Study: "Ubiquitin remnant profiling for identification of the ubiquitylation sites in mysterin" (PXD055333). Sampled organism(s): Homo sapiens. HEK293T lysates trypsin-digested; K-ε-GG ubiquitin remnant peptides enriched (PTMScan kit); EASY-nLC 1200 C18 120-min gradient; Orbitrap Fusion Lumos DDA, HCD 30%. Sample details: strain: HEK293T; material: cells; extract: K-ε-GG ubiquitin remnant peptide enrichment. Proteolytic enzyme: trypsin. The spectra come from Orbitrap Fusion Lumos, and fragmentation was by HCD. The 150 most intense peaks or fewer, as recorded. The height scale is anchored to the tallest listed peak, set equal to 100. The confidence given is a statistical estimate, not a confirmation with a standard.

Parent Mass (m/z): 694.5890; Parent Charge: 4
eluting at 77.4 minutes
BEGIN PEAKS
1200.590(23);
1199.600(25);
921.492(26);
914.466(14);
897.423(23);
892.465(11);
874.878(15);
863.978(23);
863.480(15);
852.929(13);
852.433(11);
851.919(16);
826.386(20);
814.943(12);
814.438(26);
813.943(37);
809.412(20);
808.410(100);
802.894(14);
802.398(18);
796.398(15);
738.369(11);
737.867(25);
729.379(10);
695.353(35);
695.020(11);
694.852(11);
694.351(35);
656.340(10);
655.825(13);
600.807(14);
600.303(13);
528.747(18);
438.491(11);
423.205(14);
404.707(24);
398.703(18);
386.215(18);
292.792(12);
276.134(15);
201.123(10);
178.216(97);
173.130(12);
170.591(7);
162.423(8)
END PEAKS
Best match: QLK[GG]DNTC[Carbamidomethyl]VVEFQFMLPTSHPNR - 0.90
Error: +0.0 ppm | Intensity explained: 41% | Cleavages seen: 6 of 21 | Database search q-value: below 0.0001 | From protein: Acetyl-CoA carboxylase 1 (ACACA, Q13085) | Location: 1170-1191 | Precursor neutral mass: 2774.327 Da | Order not shown by the fragments: Q1-V8, V9-E10, F11-Q12, F13-M14, P16-H19, P20-R22
Fragment matches: y3 at 386.22, y7 at 808.41, y7++ at 404.71, y8 at 921.49, y10 at 1199.60, y10++ at 600.30, y12++ at 737.87, y14++ at 851.92, y11-NH3++ at 655.83, b6-H2O at 796.40, b6-H2O++ at 398.70, b8-NH3++ at 528.75, int. FQ at 276.13, int. FQF at 423.21, y10++ iso1 at 600.81, y12++ iso1 at 738.37, y7 iso1 at 809.41